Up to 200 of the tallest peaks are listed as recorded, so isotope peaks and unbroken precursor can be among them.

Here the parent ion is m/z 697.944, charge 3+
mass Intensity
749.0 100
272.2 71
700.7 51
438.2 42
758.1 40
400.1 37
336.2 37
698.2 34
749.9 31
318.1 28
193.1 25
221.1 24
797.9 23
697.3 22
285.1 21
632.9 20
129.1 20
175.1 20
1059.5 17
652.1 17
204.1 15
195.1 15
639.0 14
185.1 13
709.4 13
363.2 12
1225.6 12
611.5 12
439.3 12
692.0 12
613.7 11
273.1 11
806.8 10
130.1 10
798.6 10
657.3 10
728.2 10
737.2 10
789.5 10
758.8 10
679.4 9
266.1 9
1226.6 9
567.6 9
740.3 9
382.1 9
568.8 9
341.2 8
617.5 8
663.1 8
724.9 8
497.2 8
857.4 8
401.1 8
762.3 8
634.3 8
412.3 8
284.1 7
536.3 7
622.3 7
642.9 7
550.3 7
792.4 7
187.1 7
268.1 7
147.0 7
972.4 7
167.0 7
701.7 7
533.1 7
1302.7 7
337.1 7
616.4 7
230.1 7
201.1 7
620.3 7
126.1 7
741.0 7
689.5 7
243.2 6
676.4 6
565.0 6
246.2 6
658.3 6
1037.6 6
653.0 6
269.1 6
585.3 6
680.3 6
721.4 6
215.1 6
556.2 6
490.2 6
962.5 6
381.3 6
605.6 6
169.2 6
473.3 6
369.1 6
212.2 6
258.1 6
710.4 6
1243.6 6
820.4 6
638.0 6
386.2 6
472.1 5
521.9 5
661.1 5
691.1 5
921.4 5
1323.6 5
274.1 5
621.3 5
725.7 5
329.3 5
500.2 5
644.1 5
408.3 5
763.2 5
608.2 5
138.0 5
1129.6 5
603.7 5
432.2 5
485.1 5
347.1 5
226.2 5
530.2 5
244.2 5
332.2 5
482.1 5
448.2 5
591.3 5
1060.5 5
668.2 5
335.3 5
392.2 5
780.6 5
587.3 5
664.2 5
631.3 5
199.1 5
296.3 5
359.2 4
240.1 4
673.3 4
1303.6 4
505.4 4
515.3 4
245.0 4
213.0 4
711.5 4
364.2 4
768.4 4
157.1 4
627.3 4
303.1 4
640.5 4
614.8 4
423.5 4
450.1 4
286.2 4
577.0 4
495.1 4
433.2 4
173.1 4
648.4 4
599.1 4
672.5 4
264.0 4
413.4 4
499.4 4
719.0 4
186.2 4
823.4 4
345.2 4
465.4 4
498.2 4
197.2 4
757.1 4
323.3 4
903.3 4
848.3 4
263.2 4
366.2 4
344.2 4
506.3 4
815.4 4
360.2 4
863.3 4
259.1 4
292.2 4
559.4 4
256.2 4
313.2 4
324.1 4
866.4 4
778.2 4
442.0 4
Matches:
1) HM[Oxidation]DPPPAPMQDRS[Phospho]PS[Phospho]PR, 99%
Modified residues: oxidation on M2, phosphorylation on S13 and phosphorylation on S15
Molecular formula: C80H128N26O32P2S2
Theoretical neutral mass: 2090.8105 Da
Intensity explained: 15%
Bonds covered: 7 of 16
Source protein: Microtubule-associated protein 1B (Map1b, P14873)
Species: Mus musculus
Precursor neutral mass: 2090.810 Da
Annotated peaks: 175.1 -> y(1), 272.2 -> y(2), 285.1 -> b(2), 341.2 -> y(3)-H3PO4, 382.1 -> b(3)-H2O or b(7)^2+, 400.1 -> b(3), 401.1 -> b(3) 13C, 438.2 -> y(4)-H3PO4, 497.2 -> b(4), 536.3 -> y(4), 617.5 -> y(9)^2+ or b(11)^2+, 692.0 -> precursor-H2O^3+, 762.3 -> b(7), 789.5 -> y(13)-H2O^2+

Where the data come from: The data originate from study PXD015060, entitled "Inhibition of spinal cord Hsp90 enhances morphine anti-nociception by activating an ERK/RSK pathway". The sample was taken from Mus musculus. Recorded for this sample: material: spinal cord lysate; extract: SDS-PAGE gel slice, in-gel trypsin digest. Source instrument: Orbitrap Fusion Lumos. Fragment masses are of low resolution, good to about 0.5 m/z.